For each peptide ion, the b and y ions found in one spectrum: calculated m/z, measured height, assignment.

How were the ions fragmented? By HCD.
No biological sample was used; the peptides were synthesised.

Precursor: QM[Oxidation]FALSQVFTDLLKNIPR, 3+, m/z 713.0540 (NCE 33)
```text
175.119 <21> "y1"
272.172 <26> "y2"
276.101 <16> "b2"
499.299 <35> "y4"
535.322 <21> "y9++"
608.856 <37> "y10++"
627.394 <39> "y5"
658.390 <26> "y11++"
722.420 <14> "y12++"
740.478 <24> "y6"
765.936 <100> "y13++"
822.478 <60> "y14++"
853.562 <30> "y7"
857.996 <35> "y15++"
931.530 <51> "y16++"
968.589 <28> "y8"
1069.636 <52> "y9"
1216.705 <80> "y10"
1315.773 <20> "y11"
```

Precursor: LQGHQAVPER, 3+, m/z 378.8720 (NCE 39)
```text
175.119 <87> "y1"
201.111 <5> "y3++"
242.150 <3> "b2"
282.648 <5> "b5++"
299.171 <4> "b3"
304.162 <15> "y2"
401.214 <100> "y3"
418.722 <5> "y7++"
436.230 <11> "b4"
500.283 <20> "y4"
571.320 <62> "y5"
635.326 <4> "b6"
699.378 <43> "y6"
836.437 <6> "y7"
```

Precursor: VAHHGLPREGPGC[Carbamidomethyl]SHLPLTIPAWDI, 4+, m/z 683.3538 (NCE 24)
```text
132.102 <53> "y1"
171.113 <14> "b2"
247.129 <85> "y2"
433.208 <16> "y3"
569.283 <12> "b16+++"
601.298 <78> "y5"
601.634 <16> "b17+++"
639.328 <33> "b18+++"
673.011 <55> "b19+++"
673.675 <35> "y18+++"
706.026 <20> "y19+++"
710.706 <66> "b20+++"
743.057 <17> "b21+++"
743.721 <20> "y20+++"
766.736 <78> "b22+++"
808.414 <16> "y22+++"
828.762 <20> "b23+++"
853.421 <33> "b16++"
867.104 <49> "b24+++"
867.438 <100> "y16++"
901.947 <30> "b17++"
1009.013 <14> "b19++"
1065.555 <53> "b20++"
1149.600 <34> "b22++"
```

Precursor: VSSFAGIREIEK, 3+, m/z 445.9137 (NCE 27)
```text
147.113 <6> "y1"
187.108 <8> "b2"
276.155 <3> "y2"
389.239 <2> "y3"
422.748 <3> "y7++"
458.267 <9> "y8++"
518.282 <1> "y4"
530.793 <1> "b10++"
531.801 <15> "y9++"
575.317 <56> "y10++"
595.314 <1> "b11++"
618.833 <100> "y11++"
674.383 <2> "y5"
787.467 <1> "y6"
844.489 <8> "y7"
915.526 <9> "y8"
1062.594 <2> "y9"
```

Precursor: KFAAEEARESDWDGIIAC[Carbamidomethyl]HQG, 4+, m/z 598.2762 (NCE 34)
```text
204.098 <11> "y2"
251.097 <2> "y4++"
276.171 <10> "b2"
286.616 <8> "y5++"
341.157 <59> "y3"
343.158 <26> "y6++"
347.208 <7> "b3"
418.245 <5> "b4"
452.238 <5> "b8++"
474.221 <2> "b12+++"
501.187 <48> "y4"
547.287 <9> "b5"
560.275 <6> "b10++"
572.225 <92> "y5"
617.789 <47> "b11++"
676.330 <6> "b6"
685.309 <74> "y6"
710.828 <13> "b12++"
747.367 <4> "b7"
768.342 <22> "b13++"
796.852 <100> "b14++"
853.394 <23> "b15++"
855.414 <5> "y8"
1234.570 <3> "b11"
```

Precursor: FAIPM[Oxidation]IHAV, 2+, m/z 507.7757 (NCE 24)
```text
118.086 <1> "y1"
189.123 <1> "y2"
219.113 <43> "b2"
220.137 <1> "y4++"
326.182 <2> "y3"
332.197 <15> "b3"
342.181 <17> "y6++"
398.723 <17> "y7++"
413.718 <1> "b7++"
429.250 <1> "b4"
439.266 <1> "y4"
449.236 <1> "b8++"
576.285 <1> "b5"
586.302 <1> "y5"
683.354 <100> "y6"
796.439 <13> "y7"
826.428 <1> "b7"
867.476 <4> "y8"
```

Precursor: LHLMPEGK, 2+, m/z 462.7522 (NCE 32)
```text
147.113 <9> "y1"
204.134 <48> "y2"
251.150 <100> "b2"
333.177 <5> "y3"
364.234 <37> "b3"
406.210 <79> "y7++"
430.230 <91> "y4"
495.275 <8> "b4"
561.270 <28> "y5"
592.328 <1> "b5"
674.354 <37> "y6"
721.370 <2> "b6"
778.392 <1> "b7"
811.413 <3> "y7"
```

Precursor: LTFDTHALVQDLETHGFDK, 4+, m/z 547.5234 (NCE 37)
```text
147.113 <68> "y1"
215.139 <82> "b2"
262.140 <36> "y2"
302.148 <36> "y5++"
352.672 <23> "y6++"
417.193 <14> "y7++"
466.230 <100> "y4"
473.735 <13> "y8++"
531.249 <15> "y9++"
603.289 <72> "y5"
704.336 <99> "y6"
786.378 <42> "b7"
805.402 <14> "y14++"
833.379 <72> "y7"
946.463 <39> "y8"
1061.490 <52> "y9"
1189.548 <13> "y10"
1288.617 <15> "y11"
```

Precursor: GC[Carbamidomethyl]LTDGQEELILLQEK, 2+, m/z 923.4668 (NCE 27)
```text
147.113 <7> "y1"
218.059 <92> "b2"
276.155 <23> "y2"
331.143 <40> "b3"
404.214 <55> "y3"
432.191 <29> "b4"
517.298 <67> "y4"
547.218 <13> "b5"
604.240 <4> "b6"
630.382 <100> "y5"
707.875 <1> "y12++"
732.298 <9> "b7"
743.466 <36> "y6"
758.399 <7> "y13++"
814.941 <12> "y14++"
856.550 <23> "y7"
861.341 <6> "b8"
894.956 <1> "y15++"
985.593 <29> "y8"
990.383 <5> "b9"
1103.467 <10> "b10"
1114.635 <45> "y9"
1216.551 <13> "b11"
1242.694 <12> "y10"
1299.715 <53> "y11"
1329.635 <8> "b12"
1414.742 <49> "y12"
1442.720 <4> "b13"
1515.790 <49> "y13"
1570.778 <1> "b14"
1628.874 <8> "y14"
1699.821 <1> "b15"
```

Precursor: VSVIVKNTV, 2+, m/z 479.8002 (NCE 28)
```text
118.086 <10> "y1"
187.108 <61> "b2"
219.134 <8> "y2"
286.176 <18> "b3"
333.177 <5> "y3"
337.216 <8> "y6++"
386.750 <6> "y7++"
399.260 <19> "b4"
421.261 <5> "b8++"
430.266 <2> "y8++"
461.272 <53> "y4"
498.329 <2> "b5"
560.340 <100> "y5"
626.424 <2> "b6"
673.424 <94> "y6"
740.466 <5> "b7"
772.493 <51> "y7"
841.514 <17> "b8"
859.525 <49> "y8"
```

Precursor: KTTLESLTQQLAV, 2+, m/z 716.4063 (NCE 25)
```text
118.086 <4> "y1"
189.123 <25> "y2"
302.207 <11> "y3"
331.198 <3> "b3"
430.266 <6> "y4"
437.748 <2> "b8++"
444.282 <8> "b4"
501.777 <7> "b9++"
558.325 <9> "y5"
565.806 <100> "b10++"
573.324 <18> "b5"
622.348 <86> "b11++"
657.867 <64> "b12++"
659.372 <6> "y6"
660.356 <6> "b6"
773.440 <18> "b7"
859.488 <2> "y8"
874.488 <14> "b8"
988.531 <2> "y9"
1002.547 <17> "b9"
1101.615 <2> "y10"
1130.605 <39> "b10"
1243.689 <15> "b11"
1314.726 <2> "b12"
```

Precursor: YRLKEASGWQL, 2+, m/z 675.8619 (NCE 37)
```text
132.102 <19> "y1"
260.160 <25> "y2"
320.172 <28> "b2"
381.219 <5> "b6++"
424.735 <7> "b7++"
433.256 <11> "b3"
453.246 <8> "b8++"
546.285 <35> "b9++"
561.351 <32> "b4"
610.315 <38> "b10++"
690.393 <48> "b5"
761.430 <37> "b6"
848.462 <27> "b7"
905.484 <100> "b8"
1091.563 <64> "b9"
1219.622 <5> "b10"
```

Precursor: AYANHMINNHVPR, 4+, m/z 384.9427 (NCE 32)
```text
175.119 <55> "y1"
208.119 <13> "y5+++"
235.108 <13> "b2"
254.653 <28> "y4++"
272.172 <100> "y2"
311.675 <6> "y5++"
368.696 <9> "y6++"
371.240 <63> "y3"
373.194 <19> "y9+++"
411.209 <8> "y10+++"
425.238 <10> "y7++"
434.888 <7> "y11+++"
458.211 <8> "b8++"
490.758 <16> "y8++"
508.299 <26> "y4"
559.288 <14> "y9++"
616.309 <3> "y10++"
622.342 <12> "y5"
736.385 <24> "y6"
849.469 <23> "y7"
980.509 <16> "y8"
```

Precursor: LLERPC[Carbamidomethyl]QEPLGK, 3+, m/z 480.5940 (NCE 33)
```text
147.113 <13> "y1"
159.113 <1> "y3++"
204.134 <47> "y2"
207.639 <1> "y4++"
227.175 <11> "b2"
256.663 <1> "b4++"
317.218 <6> "y3"
385.205 <1> "b6++"
414.271 <34> "y4"
464.731 <3> "y8++"
512.319 <1> "b4"
513.755 <1> "b8++"
542.782 <15> "y9++"
562.282 <1> "b9++"
607.303 <100> "y10++"
663.845 <83> "y11++"
769.403 <1> "b6"
831.403 <1> "y7"
928.456 <7> "y8"
1026.504 <1> "b8"
1084.557 <1> "y9"
1123.556 <7> "b9"
```